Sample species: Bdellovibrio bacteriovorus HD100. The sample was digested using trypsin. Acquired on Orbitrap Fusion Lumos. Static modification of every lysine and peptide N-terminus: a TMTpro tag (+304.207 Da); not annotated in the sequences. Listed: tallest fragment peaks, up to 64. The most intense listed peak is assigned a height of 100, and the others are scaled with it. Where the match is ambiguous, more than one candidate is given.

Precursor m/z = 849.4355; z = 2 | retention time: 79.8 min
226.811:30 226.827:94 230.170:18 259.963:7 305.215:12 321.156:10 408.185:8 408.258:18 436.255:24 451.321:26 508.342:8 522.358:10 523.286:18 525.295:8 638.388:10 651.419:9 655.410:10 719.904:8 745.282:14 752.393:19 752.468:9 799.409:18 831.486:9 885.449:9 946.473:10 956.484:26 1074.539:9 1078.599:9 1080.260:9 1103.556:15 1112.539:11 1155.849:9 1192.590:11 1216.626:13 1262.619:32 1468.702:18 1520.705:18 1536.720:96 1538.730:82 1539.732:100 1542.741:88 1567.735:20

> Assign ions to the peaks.
799.409 = y7, 946.473 = y8, 1074.539 = y9, 1262.619 = y11, 436.255 = b1, 523.286 = b2, 752.393 = b4, 956.484 = b6, 1103.556 = b7, 1216.626 = b8, 321.156 = y2-17, 408.185 = y3-17, 408.258 = a1, 305.215 = cleaved tag

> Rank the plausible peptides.
MSTQFGFLGSYR
Assignment confidence: 99%
Other candidates: -

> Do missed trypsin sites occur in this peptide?
The peptide contains none.

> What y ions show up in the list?
y7, y8, y9 and y11.